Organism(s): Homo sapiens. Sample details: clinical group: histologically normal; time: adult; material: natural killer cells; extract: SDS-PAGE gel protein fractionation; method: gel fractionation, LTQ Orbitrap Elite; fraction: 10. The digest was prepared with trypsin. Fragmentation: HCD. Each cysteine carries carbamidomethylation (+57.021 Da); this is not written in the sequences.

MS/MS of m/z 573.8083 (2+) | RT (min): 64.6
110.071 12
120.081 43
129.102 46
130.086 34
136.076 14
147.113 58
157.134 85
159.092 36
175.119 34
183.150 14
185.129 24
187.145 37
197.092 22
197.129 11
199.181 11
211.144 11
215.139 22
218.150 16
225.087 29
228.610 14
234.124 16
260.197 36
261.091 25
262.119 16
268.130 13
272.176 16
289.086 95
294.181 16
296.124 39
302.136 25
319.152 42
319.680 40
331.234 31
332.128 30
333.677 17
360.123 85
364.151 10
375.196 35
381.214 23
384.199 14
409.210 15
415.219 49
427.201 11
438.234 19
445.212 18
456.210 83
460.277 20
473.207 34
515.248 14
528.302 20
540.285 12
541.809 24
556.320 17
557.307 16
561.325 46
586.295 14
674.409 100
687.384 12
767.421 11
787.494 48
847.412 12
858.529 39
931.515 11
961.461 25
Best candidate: (+42.01)-MDAILTEAIK (99%)
Mods: acetylation on the N-terminus
Formula: C50H87N11O17S
Calculated monoisotopic mass: 1145.6002 Da
Measured neutral mass: 1145.602 Da
Stretches of unproven order: M1-D2
Peak assignments: 129.102 (y1-H2O), 130.086 (y1-NH3), 147.113 (y1), 260.197 (y2), 261.091 (a2), 289.086 (b2), 302.136 (int. TEA), 331.234 (y3), 332.128 (a3), 360.123 (b3), 415.219 (int. LTEA), 445.212 (a4), 460.277 (y4), 473.207 (b4), 561.325 (y5), 586.295 (b5), 674.409 (y6), 787.494 (y7), 858.529 (y8)